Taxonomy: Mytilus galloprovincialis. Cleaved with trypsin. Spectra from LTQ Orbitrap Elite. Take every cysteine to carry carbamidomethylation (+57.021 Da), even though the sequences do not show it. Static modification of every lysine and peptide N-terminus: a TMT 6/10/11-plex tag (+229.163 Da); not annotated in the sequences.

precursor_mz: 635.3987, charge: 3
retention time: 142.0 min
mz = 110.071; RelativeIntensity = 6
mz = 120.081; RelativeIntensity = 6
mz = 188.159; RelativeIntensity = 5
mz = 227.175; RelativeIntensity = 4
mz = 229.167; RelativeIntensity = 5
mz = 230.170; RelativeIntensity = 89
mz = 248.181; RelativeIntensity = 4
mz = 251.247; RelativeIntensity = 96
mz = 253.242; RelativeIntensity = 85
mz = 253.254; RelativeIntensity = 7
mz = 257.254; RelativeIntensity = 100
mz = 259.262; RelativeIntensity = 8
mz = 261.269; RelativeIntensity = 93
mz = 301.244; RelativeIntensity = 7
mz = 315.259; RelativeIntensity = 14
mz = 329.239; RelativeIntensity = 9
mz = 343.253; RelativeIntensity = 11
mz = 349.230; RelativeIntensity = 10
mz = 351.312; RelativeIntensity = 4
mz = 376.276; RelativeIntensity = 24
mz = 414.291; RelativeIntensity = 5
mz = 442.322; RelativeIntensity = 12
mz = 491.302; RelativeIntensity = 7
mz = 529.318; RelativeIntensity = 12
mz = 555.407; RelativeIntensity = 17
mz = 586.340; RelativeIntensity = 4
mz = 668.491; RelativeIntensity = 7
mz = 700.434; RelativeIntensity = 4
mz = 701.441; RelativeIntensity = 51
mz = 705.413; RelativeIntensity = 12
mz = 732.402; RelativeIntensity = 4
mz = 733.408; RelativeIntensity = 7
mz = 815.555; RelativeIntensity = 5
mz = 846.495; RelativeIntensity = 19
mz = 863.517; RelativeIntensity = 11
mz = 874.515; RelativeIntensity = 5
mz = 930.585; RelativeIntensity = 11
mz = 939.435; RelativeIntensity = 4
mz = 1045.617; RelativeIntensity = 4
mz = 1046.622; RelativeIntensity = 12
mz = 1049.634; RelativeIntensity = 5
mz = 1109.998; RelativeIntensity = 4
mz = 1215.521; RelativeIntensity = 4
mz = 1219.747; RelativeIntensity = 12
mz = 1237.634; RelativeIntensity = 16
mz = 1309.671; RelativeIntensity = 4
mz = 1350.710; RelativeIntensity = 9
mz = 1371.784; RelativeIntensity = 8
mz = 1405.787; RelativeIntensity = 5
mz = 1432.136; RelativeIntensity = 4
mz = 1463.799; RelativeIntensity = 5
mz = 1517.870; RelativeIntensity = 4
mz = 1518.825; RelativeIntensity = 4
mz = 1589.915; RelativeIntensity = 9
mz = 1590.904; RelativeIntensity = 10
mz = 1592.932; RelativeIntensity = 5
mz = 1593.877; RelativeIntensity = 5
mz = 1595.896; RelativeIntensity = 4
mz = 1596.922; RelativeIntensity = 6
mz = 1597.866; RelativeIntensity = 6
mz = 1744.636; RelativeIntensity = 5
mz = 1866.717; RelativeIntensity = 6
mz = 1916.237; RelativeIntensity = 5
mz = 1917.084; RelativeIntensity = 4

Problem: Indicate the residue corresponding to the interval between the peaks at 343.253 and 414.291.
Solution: A residue mass of 71.037, that of alanine (A), matches the observed gap of 71.038.

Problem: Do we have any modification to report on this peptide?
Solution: No reportable modification.

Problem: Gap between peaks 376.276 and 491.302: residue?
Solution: The interval measures 115.026 and matches aspartate (D), residue mass 115.027.

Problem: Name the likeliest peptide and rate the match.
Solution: IADGFLKPIDK
Probability correct: 99%
Competing matches: nothing close

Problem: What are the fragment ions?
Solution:
m/z 376.276: y1
m/z 491.302: y2
m/z 701.441: y4
m/z 343.253: b1
m/z 414.291: b2
m/z 529.318: b3
m/z 586.340: b4
m/z 733.408: b5
m/z 846.495: b6
m/z 315.259: a1
m/z 705.413: a5
m/z 120.081: imm. F
m/z 230.170: intact tag
Probable co-eluting peptide: VILLFDEQGEKR [z=3] - b2 442.322, b3 555.407, b4 668.491, b5 815.555, b6 930.585, y8 1237.634, y10 1463.799